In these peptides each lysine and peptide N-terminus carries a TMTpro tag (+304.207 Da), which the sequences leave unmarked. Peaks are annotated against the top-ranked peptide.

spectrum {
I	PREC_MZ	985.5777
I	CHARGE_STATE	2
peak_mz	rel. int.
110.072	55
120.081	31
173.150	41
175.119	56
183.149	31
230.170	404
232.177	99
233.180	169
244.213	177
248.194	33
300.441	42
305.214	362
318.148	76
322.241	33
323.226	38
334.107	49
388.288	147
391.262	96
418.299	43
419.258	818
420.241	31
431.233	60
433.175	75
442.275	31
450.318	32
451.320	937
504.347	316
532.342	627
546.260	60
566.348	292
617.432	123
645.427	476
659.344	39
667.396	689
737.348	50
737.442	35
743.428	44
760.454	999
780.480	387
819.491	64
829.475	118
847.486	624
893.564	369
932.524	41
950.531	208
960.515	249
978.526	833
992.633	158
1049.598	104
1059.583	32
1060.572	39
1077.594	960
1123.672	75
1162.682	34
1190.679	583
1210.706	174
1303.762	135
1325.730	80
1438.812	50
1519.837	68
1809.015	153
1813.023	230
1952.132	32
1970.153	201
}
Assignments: 451.320: y1, 566.348: y2, 667.396: y3, 780.480: y4, 893.564: y5, 992.633: y6, 1123.672: y7, 1210.706: y8, 1325.730: y9, 1438.812: y10, 419.258: b1, 532.342: b2, 645.427: b3, 760.454: b4, 847.486: b5, 978.526: b6, 1077.594: b7, 1190.679: b8, 1303.762: b9, 1519.837: b11, 743.428: b4-NH3, 829.475: b5-H2O, 960.515: b6-H2O, 1059.583: b7-H2O, 1060.572: b7-NH3, 391.262: a1, 504.347: a2, 617.432: a3, 819.491: a5, 950.531: a6, 1049.598: a7, 1162.682: a8, 1970.153: precursor, 318.148: int. SMV, 334.107: int. DSM, 431.233: int. SMVL, 433.175: int. DSMV, 305.214: intact tag
Best hit: NLLDSMVLITDK (99%)
Elemental formula: C75[13C]14H154N16[15N]4O26S; Explained intensity: 84%; Bonds covered: 11 of 11; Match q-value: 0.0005; Protein match: Glypican-1 (GPC1, P35052); Protein's organism: Homo sapiens; Measured neutral mass: 1969.141 Da

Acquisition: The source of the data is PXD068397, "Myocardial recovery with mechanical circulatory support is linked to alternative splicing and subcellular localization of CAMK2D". The sample was taken from Homo sapiens. Proteins were subjected to digestion with trypsin. Acquisition was done on Q Exactive HF-X. Note that fragments of known charge are reported as if singly charged.